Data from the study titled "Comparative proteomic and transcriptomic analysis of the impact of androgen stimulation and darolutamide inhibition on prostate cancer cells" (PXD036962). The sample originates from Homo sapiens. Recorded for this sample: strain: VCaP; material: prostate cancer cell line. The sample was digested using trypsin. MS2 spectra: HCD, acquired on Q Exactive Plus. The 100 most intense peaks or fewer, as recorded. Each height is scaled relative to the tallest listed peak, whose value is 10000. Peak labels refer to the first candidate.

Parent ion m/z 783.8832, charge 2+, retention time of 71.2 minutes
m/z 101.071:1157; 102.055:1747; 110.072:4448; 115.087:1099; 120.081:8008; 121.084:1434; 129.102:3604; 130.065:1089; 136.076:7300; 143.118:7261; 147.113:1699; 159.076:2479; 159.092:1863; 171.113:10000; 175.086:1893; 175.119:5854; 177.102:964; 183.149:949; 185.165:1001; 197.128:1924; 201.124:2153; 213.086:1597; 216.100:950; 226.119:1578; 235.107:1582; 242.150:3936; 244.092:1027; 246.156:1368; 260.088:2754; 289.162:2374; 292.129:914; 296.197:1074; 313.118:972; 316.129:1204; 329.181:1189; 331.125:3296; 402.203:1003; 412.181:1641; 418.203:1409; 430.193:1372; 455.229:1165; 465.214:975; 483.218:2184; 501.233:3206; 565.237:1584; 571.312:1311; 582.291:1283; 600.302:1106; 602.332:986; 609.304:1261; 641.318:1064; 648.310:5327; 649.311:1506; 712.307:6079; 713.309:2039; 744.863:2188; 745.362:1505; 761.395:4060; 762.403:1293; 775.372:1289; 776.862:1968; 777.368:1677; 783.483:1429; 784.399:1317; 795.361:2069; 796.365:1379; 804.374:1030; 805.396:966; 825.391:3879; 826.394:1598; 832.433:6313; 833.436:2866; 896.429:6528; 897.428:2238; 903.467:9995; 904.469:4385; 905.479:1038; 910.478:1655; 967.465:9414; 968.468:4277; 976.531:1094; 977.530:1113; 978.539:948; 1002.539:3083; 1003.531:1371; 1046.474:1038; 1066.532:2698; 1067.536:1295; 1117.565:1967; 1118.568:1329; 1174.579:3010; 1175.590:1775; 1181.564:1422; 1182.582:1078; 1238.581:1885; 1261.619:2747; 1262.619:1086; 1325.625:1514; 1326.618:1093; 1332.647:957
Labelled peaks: {"175.119": "y1 +R", "289.162": "y2 +N", "418.203": "y3 +E", "565.237": "y4 +M[Oxidation]", "712.307": "y5 +F", "825.391": "y6 +I", "896.429": "y7 +A", "967.465": "y8 +A", "1066.532": "y9 +V", "1181.564": "y10 +D", "1238.581": "y11 +G", "1325.625": "y12 +S", "171.113": "b2 +GL", "242.150": "b3 +A", "329.181": "b4 +S", "501.233": "b6 +GD", "600.302": "b7 +V", "648.310": "y5-CH4SO", "761.395": "y6-CH4SO", "832.433": "y7-CH4SO", "903.467": "y8-CH4SO", "1002.539": "y9-CH4SO", "1117.565": "y10-CH4SO", "1174.579": "y11-CH4SO", "1261.619": "y12-CH4SO", "1332.647": "y13-CH4SO", "483.218": "b6-H2O", "582.291": "b7-H2O", "143.118": "a2", "775.372": "parent-NH3(2+)", "159.076": "int(AS)", "244.092": "int(EN)", "260.088": "int(SGD)", "331.125": "int(ASGD)", "102.055": "immonium E", "120.081": "immonium F", "121.084": "immonium F M+1", "649.311": "y5-CH4SO M+1", "713.309": "y5 M+1", "762.403": "y6-CH4SO M+1", "826.394": "y6 M+1", "833.436": "y7-CH4SO M+1", "897.428": "y7 M+1", "904.469": "y8-CH4SO M+1", "905.479": "y8-CH4SO M+2", "968.468": "y8 M+1", "1067.536": "y9 M+1", "1118.568": "y10-CH4SO M+1", "1175.590": "y11-CH4SO M+1", "1262.619": "y12-CH4SO M+1", "1326.618": "y12 M+1"}
Match: GLASGDVAAIFM[Oxidation]ENR
Match probability: 99%
PTMs: oxidation on M12
Backbone bonds with an ion: 13 of 14
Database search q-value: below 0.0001
Protein match: Long-chain fatty acid transport protein 4 (SLC27A4, Q6P1M0)
Taxon: Homo sapiens
Precursor neutral mass: 1565.752 Da